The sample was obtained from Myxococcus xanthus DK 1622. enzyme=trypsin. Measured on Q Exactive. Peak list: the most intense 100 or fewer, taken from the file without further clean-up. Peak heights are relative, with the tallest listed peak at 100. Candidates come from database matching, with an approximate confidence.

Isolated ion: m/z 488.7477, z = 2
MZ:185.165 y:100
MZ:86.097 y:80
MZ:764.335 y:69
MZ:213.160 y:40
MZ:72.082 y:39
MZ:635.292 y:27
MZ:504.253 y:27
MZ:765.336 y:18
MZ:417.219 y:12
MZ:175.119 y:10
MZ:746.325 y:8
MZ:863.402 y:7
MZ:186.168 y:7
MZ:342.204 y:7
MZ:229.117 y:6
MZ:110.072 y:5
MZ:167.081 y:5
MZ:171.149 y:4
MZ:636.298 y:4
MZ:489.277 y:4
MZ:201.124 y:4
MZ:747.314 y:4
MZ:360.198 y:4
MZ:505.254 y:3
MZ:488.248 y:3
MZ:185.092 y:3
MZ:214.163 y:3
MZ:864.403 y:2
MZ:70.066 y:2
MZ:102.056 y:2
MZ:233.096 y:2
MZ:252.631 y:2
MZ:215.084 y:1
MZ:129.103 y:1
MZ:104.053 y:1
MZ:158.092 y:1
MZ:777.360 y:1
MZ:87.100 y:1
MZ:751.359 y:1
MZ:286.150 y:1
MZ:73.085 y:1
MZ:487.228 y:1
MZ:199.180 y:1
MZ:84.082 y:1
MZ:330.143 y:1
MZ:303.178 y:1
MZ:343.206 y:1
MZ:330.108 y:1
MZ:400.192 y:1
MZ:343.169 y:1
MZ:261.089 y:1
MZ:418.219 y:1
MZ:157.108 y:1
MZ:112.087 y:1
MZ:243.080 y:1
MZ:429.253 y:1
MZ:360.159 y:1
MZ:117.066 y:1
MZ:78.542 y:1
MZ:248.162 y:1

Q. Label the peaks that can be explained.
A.
72.082,immonium V
73.085,immonium V M+1
86.097,immonium L/I
87.100,immonium L/I M+1
102.056,immonium E
104.053,immonium M
112.087,immonium R-NH3
157.108,y1-H2O
158.092,y1-NH3
175.119,y1
185.165,a2
186.168,a2 M+1
201.124,int. VE-CO
213.160,b2
214.163,b2 M+1
229.117,int. VE
233.096,int. EM-CO
243.080,int. EM-H2O
252.631,y5++
261.089,int. EM
286.150,y2-NH3
303.178,y2
330.143,int. SGGQ
342.204,b3
343.169,y3-NH3
343.206,b3 M+1
360.159,int. VEM
360.198,y3
400.192,y4-NH3
417.219,y4
418.219,y4 M+1
504.253,y5
505.254,y5 M+1
635.292,y6
636.298,y6 M+1
746.325,y7-H2O
747.314,y7-NH3
764.335,y7
765.336,y7 M+1
863.402,y8
864.403,y8 M+1

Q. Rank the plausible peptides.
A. LVEMSGGQR (0.99)